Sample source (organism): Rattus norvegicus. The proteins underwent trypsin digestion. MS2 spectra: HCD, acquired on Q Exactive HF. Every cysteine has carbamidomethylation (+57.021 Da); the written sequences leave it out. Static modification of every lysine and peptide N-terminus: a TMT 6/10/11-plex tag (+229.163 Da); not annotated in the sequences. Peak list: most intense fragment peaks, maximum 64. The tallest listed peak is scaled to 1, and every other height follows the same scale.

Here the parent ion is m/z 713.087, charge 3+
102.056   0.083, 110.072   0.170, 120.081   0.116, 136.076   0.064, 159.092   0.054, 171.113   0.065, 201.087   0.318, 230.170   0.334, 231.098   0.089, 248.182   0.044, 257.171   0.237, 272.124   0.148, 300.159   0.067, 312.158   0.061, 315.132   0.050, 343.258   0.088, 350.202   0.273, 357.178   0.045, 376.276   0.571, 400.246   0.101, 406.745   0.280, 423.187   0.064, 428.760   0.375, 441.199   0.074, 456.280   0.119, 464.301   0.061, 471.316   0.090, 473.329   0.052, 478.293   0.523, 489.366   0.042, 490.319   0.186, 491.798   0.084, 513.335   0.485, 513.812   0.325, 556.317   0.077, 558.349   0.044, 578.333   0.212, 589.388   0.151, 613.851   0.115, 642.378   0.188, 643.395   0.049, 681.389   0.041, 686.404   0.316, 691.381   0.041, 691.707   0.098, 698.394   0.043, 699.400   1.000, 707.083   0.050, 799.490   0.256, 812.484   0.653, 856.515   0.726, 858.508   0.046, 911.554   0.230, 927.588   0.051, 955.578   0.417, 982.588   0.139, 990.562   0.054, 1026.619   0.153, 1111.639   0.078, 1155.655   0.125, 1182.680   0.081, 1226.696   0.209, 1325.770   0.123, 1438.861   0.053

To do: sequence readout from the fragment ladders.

The neutral mass calculated from the precursor m/z 713.087 and charge 3+ is 2136.239 Da.

y series (read from the C-terminus; start 19.018, water plus a proton):
y1 376.276: +357.258 = K(+229.16)
y2 513.335: +137.059 = H
y3 642.378: +129.043 = E
y4 699.400: +57.022 = G
y5 812.484: +113.084 = L/I
y6 911.554: +99.070 = V
y7 982.588: +71.034 = A
y8 1111.639: +129.051 = E
y9 1182.680: +71.041 = A
What is left from the last y ion to MH+: 954.57 = an open gap

b ions in order from the N-terminus, measured from a proton (1.007):
b1 343.258: +342.251 = L/I with the terminal +229.16
b2 471.316: +128.058 = Q
b3 558.349: +87.033 = S
b4 686.404: +128.055 = Q
b5 799.490: +113.086 = L/I
b6 856.515: +57.025 = G
b7 955.578: +99.063 = V
b8 1026.619: +71.041 = A
b9 1155.655: +129.036 = E
b10 1226.696: +71.041 = A
b11 1325.770: +99.074 = V
b12 1438.861: +113.091 = L/I

The assignment is LQSQLGVAEAVLGEHK, and calculation gives its mass as 2136.231 Da. Telling L from I takes more than these masses.

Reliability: confident
Peak annotations:
* 102.056 = immonium E
* 110.072 = immonium H
* 171.113 = int LG
* 201.087 = int AE
* 230.170 = whole tag
* 257.171 = y(2) 2+
* 272.124 = int AEA
* 300.159 = int VAE
* 343.258 = b(1)
* 350.202 = y(4) 2+
* 357.178 = int GVAE
* 376.276 = y(1)
* 406.745 = y(5) 2+
* 456.280 = y(6) 2+
* 471.316 = b(2)
* 491.798 = y(7) 2+
* 513.335 = y(2)
* 556.317 = y(8) 2+
* 558.349 = b(3)
* 642.378 = y(3)
* 681.389 = y(4)-H2O
* 686.404 = b(4)
* 699.400 = y(4)
* 707.083 = p-H2O 3+
* 799.490 = b(5)
* 812.484 = y(5)
* 856.515 = b(6)
* 911.554 = y(6)
* 927.588 = a(7)
* 955.578 = b(7)
* 982.588 = y(7)
* 1026.619 = b(8)
* 1111.639 = y(8)
* 1155.655 = b(9)
* 1182.680 = y(9)
* 1226.696 = b(10)
* 1325.770 = b(11)
* 1438.861 = b(12)